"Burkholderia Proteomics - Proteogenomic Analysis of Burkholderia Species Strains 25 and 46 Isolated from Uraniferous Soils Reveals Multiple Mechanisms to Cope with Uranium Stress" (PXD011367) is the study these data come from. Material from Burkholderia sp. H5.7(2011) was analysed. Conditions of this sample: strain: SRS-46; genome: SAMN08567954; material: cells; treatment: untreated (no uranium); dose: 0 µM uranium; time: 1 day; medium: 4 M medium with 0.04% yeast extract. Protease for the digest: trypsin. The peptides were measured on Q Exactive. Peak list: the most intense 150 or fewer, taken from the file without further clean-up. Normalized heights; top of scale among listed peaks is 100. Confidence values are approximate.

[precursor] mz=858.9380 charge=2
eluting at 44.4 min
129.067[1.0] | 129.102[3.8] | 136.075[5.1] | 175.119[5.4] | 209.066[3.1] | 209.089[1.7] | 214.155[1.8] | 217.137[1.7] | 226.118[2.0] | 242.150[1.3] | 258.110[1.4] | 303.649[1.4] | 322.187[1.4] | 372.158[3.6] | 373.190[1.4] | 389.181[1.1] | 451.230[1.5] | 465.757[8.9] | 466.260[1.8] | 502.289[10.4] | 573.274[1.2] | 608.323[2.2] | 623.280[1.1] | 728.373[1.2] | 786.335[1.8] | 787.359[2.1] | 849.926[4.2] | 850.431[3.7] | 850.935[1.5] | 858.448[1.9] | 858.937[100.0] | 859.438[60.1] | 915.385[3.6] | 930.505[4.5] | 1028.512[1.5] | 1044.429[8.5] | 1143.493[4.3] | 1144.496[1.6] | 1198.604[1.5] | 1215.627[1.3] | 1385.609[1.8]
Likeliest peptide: MLQEAVDSLLDNGRR
Assignment confidence: 90%
Formula: C70H121N23O25S
Monoisotopic mass: 1715.8625 Da
Precursor mass error: -0.6 ppm
Share of listed intensity explained: 81%
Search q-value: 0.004
Observed mass: 1715.861 Da
Order not shown by the fragments: M1-Q3, V6-D7, S8-D11, N12-R14
Fragment ions:
m/z 175.12: y1
m/z 502.29: y4
m/z 930.51: y8
m/z 465.76: y8++
m/z 1215.63: y11
m/z 608.32: y11++
m/z 373.19: b3
m/z 573.27: b5
m/z 787.36: b7
m/z 1028.51: y9-NH3
m/z 1198.60: y11-NH3
m/z 728.37: y13-NH3++
m/z 217.14: a2
m/z 849.93: prec-H2O++
m/z 858.94: prec++
m/z 214.16: LQ-CO internal
m/z 242.15: LQ internal
m/z 258.11: QE internal
m/z 466.26: y8++ isotope
m/z 850.43: prec-H2O++ isotope
m/z 850.94: prec-H2O++ 2nd isotope
m/z 859.44: prec++ isotope